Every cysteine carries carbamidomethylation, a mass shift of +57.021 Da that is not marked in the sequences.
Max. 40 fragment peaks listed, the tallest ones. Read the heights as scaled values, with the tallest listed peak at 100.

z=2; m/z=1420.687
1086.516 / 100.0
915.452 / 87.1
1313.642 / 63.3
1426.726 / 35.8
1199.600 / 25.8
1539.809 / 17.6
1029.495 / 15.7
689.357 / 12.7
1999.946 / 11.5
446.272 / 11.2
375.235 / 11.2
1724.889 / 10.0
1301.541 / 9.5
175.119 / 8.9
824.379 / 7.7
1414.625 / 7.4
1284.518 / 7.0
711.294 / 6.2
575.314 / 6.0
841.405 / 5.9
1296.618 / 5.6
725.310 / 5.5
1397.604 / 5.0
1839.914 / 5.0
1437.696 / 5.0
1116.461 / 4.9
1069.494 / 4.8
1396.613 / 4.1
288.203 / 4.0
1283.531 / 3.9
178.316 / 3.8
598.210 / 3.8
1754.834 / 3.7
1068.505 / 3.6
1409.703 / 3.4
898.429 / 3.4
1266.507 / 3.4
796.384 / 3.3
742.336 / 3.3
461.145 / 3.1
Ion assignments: y1 175.119, y2 288.203, y3 375.235, y4 446.272, y5 575.314, y6 689.357, y8 915.452, y9 1029.495, y10 1086.516, y11 1199.600, y12 1313.642, y13 1426.726, y14 1539.809, y16 1724.889, y17 1839.914, y18 1999.946, b7 742.336, b8 841.405, b10 1116.461, b12 1301.541, b13 1414.625, b16 1754.834, y8-NH3 898.429, y10-H2O 1068.505, y10-NH3 1069.494, y12-NH3 1296.618, y13-NH3 1409.703, b7-NH3 725.310, b8-NH3 824.379, b12-H2O 1283.531, b12-NH3 1284.518, b13-H2O 1396.613, b13-NH3 1397.604, internal CDGQ 461.145
Leading candidate: IIDNDNGVCDGQIINIGNPENEASIR (probable, 90%)
Modifications: only the fixed ones | Formula: C116H190N36O45S | Calculated monoisotopic mass: 2839.3406 Da | Intensity explained: 95%

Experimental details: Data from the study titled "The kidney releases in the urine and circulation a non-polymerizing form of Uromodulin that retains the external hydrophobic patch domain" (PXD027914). Experimental condition: organism: Homo sapiens; method: Orbitrap Fusion Lumos, trypsin digest, EThcD. Proteins were proteolysed with trypsin. The spectra were recorded with HCD fragmentation.